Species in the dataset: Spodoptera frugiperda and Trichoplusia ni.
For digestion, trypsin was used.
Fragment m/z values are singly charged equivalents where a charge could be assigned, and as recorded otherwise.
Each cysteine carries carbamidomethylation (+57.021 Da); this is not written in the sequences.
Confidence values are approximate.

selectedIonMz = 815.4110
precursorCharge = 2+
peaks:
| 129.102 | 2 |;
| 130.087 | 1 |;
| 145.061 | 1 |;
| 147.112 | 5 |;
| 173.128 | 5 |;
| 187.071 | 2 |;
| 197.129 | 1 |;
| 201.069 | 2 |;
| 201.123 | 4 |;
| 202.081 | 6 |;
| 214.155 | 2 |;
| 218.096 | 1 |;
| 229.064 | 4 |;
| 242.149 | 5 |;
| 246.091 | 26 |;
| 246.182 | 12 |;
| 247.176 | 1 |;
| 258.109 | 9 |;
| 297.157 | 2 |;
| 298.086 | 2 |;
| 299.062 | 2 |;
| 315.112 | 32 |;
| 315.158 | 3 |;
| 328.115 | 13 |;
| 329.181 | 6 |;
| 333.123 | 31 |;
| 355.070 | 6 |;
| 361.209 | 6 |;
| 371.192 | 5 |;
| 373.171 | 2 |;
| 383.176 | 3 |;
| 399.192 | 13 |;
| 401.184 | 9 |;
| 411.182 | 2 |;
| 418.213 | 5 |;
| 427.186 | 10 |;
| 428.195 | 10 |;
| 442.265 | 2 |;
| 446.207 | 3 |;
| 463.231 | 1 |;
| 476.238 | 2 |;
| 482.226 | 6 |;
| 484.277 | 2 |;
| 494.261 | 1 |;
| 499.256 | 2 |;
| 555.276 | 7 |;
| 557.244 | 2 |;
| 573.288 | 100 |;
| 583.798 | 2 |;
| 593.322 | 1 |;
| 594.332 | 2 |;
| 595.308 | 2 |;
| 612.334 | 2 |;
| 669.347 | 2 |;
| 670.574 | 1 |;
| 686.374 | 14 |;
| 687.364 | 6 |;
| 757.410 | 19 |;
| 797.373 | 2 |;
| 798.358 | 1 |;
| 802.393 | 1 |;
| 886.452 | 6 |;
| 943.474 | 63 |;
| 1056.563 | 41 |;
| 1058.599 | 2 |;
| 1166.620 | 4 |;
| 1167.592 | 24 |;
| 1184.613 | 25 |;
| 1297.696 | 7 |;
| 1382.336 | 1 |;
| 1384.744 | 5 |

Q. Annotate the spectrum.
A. [(147.112, "y1 +K"), (246.182, "y2 +V"), (361.209, "y3 +D"), (476.238, "y4 +D"), (573.288, "y5 +P"), (686.374, "y6 +L"), (757.410, "y7 +A"), (886.452, "y8 +E"), (943.474, "y9 +G"), (1056.563, "y10 +L"), (1184.613, "y11 +Q"), (1297.696, "y12 +I"), (1384.744, "y13 +S"), (246.091, "b2 +MN"), (333.123, "b3 +S"), (446.207, "b4 +I"), (129.102, "y1-H2O"), (130.087, "y1-NH3"), (555.276, "y5-H2O"), (463.231, "y9-H2O^2"), (1167.592, "y11-NH3"), (229.064, "b2-NH3"), (315.112, "b3-H2O"), (428.195, "b4-H2O"), (557.244, "b5-NH3"), (218.096, "a2"), (418.213, "a4"), (173.128, "internal-SI-CO"), (187.071, "internal-GE"), (201.123, "internal-SI"), (202.081, "internal-NS"), (214.155, "internal-IQ-CO"), (242.149, "internal-IQ"), (258.109, "internal-GEA"), (328.115, "internal-PDD"), (329.181, "internal-SIQ"), (371.192, "internal-LGEA"), (427.186, "internal-PDDV"), (442.265, "internal-SIQL")]

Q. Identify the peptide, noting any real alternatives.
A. MNSIQLGEALPDDVK
Estimated probability: 0.99

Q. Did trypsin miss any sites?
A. No site was missed.

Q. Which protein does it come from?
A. Hsp70-binding protein 1 (LOC113495605, A0A7E5VPK9, Trichoplusia ni), residues 101 to 115.

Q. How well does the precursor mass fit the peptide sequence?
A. The m/z should be 815.4113 in theory, so the error is -0.3 ppm.

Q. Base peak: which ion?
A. At m/z 573.288 the ion is y5, which denotes the last 5 residues (PDDVK), charge 1+.